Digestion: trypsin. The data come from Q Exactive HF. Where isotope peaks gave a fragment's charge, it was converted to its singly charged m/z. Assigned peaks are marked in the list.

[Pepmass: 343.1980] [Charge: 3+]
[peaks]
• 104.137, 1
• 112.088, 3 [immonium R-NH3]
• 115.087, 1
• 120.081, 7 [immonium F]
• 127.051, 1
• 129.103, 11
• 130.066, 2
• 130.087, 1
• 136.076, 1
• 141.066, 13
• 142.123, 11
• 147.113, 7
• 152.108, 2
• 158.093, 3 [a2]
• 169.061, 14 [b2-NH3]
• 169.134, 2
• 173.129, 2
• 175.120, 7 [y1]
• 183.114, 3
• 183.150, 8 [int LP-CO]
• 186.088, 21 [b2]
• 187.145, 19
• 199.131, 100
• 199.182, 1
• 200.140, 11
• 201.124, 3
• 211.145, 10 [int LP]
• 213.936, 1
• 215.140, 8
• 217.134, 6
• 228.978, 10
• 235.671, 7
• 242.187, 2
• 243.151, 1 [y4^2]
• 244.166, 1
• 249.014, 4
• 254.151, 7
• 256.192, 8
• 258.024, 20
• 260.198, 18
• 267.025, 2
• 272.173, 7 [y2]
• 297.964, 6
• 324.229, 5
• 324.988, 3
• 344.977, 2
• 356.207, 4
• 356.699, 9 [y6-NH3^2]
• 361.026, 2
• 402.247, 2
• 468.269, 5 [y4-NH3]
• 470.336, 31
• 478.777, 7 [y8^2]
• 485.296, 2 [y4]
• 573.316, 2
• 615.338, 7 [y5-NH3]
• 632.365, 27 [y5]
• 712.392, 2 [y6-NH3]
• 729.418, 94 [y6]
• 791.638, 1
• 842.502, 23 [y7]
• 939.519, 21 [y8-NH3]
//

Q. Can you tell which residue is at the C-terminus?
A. Arginine, i.e. R.

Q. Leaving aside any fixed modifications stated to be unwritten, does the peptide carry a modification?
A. Negative.

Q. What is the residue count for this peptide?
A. 9 amino acid residues.

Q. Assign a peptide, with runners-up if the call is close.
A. ANLPFGRPR (0.99)

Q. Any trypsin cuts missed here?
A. None present.

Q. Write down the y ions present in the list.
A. y1, y2, y4, y5, y6, y7 and y8.